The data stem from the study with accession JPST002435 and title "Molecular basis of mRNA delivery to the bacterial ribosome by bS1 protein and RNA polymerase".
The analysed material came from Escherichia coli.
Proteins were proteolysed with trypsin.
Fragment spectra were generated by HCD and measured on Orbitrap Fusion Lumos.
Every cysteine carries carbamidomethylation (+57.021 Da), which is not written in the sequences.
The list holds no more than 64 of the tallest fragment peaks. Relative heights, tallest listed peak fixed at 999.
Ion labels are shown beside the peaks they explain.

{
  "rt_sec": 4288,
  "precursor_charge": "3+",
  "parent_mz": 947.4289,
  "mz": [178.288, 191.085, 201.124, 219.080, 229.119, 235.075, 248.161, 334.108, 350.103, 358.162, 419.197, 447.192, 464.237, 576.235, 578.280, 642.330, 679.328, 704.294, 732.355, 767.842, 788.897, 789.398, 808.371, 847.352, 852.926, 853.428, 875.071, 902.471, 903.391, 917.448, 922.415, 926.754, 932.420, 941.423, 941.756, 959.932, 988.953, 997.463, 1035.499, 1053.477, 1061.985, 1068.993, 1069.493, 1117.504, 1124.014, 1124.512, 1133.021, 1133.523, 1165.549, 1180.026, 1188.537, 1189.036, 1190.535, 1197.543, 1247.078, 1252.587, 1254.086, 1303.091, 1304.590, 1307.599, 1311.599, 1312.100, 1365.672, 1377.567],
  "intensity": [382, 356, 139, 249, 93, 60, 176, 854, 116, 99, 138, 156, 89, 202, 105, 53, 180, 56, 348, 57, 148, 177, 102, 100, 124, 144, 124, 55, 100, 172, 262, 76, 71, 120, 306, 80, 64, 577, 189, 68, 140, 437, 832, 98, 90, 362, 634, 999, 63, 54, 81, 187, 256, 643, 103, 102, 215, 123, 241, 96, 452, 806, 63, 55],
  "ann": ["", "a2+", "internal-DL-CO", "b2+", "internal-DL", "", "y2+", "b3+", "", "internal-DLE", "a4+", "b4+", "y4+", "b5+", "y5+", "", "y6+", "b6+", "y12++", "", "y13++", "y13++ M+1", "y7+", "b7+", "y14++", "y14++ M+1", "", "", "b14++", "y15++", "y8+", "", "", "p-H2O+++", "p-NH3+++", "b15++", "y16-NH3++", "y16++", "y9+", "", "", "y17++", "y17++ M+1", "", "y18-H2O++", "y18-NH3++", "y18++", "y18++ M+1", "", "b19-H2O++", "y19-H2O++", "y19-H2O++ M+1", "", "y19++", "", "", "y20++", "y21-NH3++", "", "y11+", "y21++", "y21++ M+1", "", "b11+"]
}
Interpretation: SMDLEQE(me)CEQLRE(me)ELNETNSETK (confidence 0.40); SMDLEQE(me)CEQLREE(me)LNETNSETK (confidence 0.40); SMDLEQE(me)CEQLR(me)EELNETNSETK (confidence 0.05)
Observed mass: 2839.265 Da